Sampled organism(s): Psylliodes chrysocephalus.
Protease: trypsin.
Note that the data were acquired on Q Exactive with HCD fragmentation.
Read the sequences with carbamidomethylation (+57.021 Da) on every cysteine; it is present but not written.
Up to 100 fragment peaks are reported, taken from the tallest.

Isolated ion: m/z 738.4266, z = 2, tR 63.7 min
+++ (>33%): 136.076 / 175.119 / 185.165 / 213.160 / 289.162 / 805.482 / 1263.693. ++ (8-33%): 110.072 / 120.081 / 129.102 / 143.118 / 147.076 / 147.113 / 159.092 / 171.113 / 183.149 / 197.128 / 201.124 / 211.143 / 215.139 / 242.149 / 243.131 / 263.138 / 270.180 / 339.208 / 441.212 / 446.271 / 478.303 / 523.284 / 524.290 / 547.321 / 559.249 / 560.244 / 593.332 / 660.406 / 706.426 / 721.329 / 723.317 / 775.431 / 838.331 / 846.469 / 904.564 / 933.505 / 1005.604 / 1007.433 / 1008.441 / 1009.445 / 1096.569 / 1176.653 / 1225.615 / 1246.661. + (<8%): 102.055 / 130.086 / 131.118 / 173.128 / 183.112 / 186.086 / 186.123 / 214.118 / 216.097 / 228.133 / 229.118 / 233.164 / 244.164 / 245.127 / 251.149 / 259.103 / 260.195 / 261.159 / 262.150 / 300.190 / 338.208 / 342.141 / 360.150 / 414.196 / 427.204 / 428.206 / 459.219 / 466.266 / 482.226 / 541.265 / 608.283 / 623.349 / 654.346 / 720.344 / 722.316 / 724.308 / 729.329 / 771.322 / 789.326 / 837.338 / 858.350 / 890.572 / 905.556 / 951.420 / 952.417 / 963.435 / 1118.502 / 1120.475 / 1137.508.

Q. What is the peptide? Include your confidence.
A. VISGNTVVIDAFIK
Est. probability: 99%

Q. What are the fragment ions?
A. y1 +K at 147.11, y2 +I at 260.20, y4 +AF at 478.30, y5 +D at 593.33, y6 +I at 706.43, y7 +V at 805.48, y8 +V at 904.56, y9 +T at 1005.60, y11 +GN at 1176.65, y12 +S at 1263.69, b2 +VI at 213.16, b3 +S at 300.19, y1-H2O at 129.10, y1-NH3 at 130.09, y12-NH3 at 1246.66, y12-H2O(2+) at 623.35, b4-H2O at 339.21, b7-NH3 at 654.35, a2 at 185.17, int. SGN at 259.10, int. SGNT at 360.15, imm F at 120.08